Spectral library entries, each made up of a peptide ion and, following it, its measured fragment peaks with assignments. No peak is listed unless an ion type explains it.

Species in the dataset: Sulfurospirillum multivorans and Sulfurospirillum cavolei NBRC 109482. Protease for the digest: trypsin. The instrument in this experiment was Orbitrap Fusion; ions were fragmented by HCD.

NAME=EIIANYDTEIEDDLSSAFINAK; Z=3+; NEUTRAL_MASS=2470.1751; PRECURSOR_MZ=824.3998
mz	INTENSITY	Annotation
120.081	24	immonium F
129.102	14	y1-H2O
136.076	16	immonium Y
147.113	15	y1
185.128	7	int. IA
200.139	11	y2-H2O
201.123	11	y2-NH3
215.139	40	a2
218.150	12	y2
228.134	10	int. IN
243.134	36	b2
299.171	9	int. IAN
315.166	10	y3-NH3
332.193	42	y3
338.208	14	b3-H2O
342.093	11	int. EDD-H2O
356.218	13	b3
360.104	13	int. EDD
445.277	25	y4
473.188	11	int. IEDD
541.298	11	b5
592.346	37	y5
663.383	28	y6
686.351	9	b6-H2O
704.363	13	b6
750.415	51	y7
837.447	100	y8
902.427	9	b8-H2O
920.435	9	b8
950.532	18	y9
1031.468	12	b9-H2O
1049.479	27	b9
1065.559	12	y10
1162.564	10	b10
1180.586	20	y11
1309.627	19	y12
Conf.: 99%

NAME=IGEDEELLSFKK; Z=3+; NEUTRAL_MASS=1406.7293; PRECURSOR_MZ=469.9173
mz	INTENSITY	Annotation
120.081	50	immonium F
129.102	100	y1-H2O
130.086	30	y1-NH3
143.118	11	a2
147.113	49	y1
159.077	35	int. GE-CO
171.113	20	b2
173.129	14	int. LS-CO
187.071	39	int. GE
201.123	11	int. LS
217.082	11	int. ED-CO
245.077	30	int. ED
275.208	30	y2
276.171	20	int. FK
302.098	26	int. GED
356.109	9	int. EDE-H2O
374.120	26	int. EDE
415.183	10	b4
422.276	19	y3
431.141	10	int. GEDE
487.204	8	int. DEEL
509.309	87	y4
554.799	16	y9++
610.314	9	y10-H2O++
622.393	58	y5
647.831	38	y11++
673.268	17	b6
735.478	40	y6
864.520	32	y7
993.563	17	y8
1108.590	32	y9
Conf.: 99%

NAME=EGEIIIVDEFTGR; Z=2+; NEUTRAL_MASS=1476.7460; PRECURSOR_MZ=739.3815
mz	INTENSITY	Annotation
120.081	11	immonium F
169.061	7	b2-H2O
175.119	5	y1
187.071	9	b2
199.181	7	int. II-CO
215.139	4	int. EI-CO
227.175	7	int. II
232.141	3	y2
243.134	8	int. EI
298.103	16	b3-H2O
300.155	12	int. GEI
316.114	44	b3
333.188	3	y3
401.203	11	a4
411.188	17	b4-H2O
413.240	4	int. GEII
429.198	25	b4
480.257	8	y4
514.287	7	a5
524.272	8	b5-H2O
542.283	13	b5
609.300	20	y5
724.327	33	y6
823.396	60	y7
936.479	100	y8
1049.564	62	y9
1162.648	11	y10
Conf.: 99%

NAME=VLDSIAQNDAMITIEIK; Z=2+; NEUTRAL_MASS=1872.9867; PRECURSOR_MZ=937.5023
mz	INTENSITY	Annotation
129.102	69	y1-H2O
130.086	17	y1-NH3
147.113	42	y1
173.128	34	int. SI-CO
185.165	49	a2
201.123	37	int. SI
203.066	16	int. DS
213.160	53	b2
215.139	19	int. IT
229.118	16	int. LD
260.197	33	y2
298.140	44	int. LDS-H2O
316.150	31	int. LDS
328.187	49	b3
371.229	32	y3-H2O
387.187	20	int. DSIA
389.239	31	y3
397.208	71	b4-H2O
415.218	61	b4
502.323	24	y4
510.292	23	b5-H2O
603.371	63	y5
716.457	30	y6
847.498	17	y7
918.532	20	y8
1033.560	24	y9
1147.605	43	y10
1258.636	21	y11-NH3
1275.662	50	y11
1346.700	100	y12
Conf.: 99%

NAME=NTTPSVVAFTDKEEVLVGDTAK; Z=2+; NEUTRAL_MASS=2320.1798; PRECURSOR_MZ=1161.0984
mz	INTENSITY	Annotation
129.102	5	y1-H2O
147.113	5	y1
185.092	5	int. PS
198.087	9	b2-H2O
216.098	40	b2
218.150	6	y2
266.150	10	int. PSV-H2O
284.160	13	int. PSV
299.135	13	b3-H2O
317.145	9	b3
319.197	19	y3
383.229	13	int. PSVV
434.224	5	y4
454.266	6	int. PSVVA
483.220	3	b5-H2O
491.246	44	y5
501.230	3	b5
572.304	4	y6-H2O
582.289	14	b6-H2O
590.315	20	y6
600.299	7	b6
601.335	3	int. PSVVAF
681.357	7	b7-H2O
699.368	6	b7
703.399	18	y7
752.395	3	b8-H2O
753.377	5	b8-NH3
770.405	4	b8
802.468	9	y8
811.918	4	y15++
861.452	7	y16++
910.988	4	y17++
931.510	8	y9
994.023	7	y19-H2O++
1003.028	100	y19++
1044.544	6	y20-H2O++
1053.553	20	y20++
1060.552	9	y10
1152.093	17	prec-H2O++
1152.590	32	prec-NH3++
1188.647	15	y11
1303.674	12	y12
1404.723	20	y13
1551.791	17	y14
1618.796	4	b15
1622.828	28	y15
1721.896	17	y16
1830.948	3	b17
Conf.: 99%